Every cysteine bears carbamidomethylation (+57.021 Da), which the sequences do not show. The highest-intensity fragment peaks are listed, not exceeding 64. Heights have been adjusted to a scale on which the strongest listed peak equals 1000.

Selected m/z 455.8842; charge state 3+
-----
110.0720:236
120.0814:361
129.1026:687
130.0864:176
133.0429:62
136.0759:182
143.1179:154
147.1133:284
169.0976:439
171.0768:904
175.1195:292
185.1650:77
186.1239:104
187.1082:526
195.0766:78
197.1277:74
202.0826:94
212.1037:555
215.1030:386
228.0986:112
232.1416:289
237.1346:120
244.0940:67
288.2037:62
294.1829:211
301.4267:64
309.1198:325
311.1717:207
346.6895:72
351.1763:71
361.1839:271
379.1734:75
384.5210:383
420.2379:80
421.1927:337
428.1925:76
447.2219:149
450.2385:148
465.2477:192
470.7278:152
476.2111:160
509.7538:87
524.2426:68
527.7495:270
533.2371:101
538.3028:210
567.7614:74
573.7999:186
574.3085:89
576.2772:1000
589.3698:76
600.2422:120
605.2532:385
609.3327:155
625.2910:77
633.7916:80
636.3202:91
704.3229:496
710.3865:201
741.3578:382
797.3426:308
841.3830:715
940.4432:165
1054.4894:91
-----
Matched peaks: [(110.07, "imm. H"), (175.12, "y1"), (187.11, "a2"), (212.10, "int(PN)"), (215.10, "b2"), (232.14, "y2"), (237.13, "int(VH)"), (311.17, "int(PNV)"), (351.18, "int(NVH)"), (361.18, "y3"), (384.52, "y10^3+"), (421.19, "y7^2+"), (465.25, "int(VHVE)"), (470.73, "y8^2+"), (476.21, "y4"), (527.75, "y9^2+"), (567.76, "b10^2+"), (576.28, "y10^2+"), (605.25, "y5"), (633.79, "y11^2+"), (704.32, "y6"), (841.38, "y7"), (940.44, "y8"), (1054.49, "y9")]
Top candidate: VDPNVHVEDEGR
Estimated confidence: confident
Mods: none | Molecular formula: C56H88N18O22 | Bonds covered: 11 of 11 | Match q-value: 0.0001 | Organism: Danio rerio

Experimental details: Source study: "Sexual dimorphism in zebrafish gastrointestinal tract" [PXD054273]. Species of origin: Danio rerio. Sample details: material: gastrointestinal tract. Digestion of the proteins employed trypsin. Spectra were recorded on Q Exactive HF using HCD fragmentation.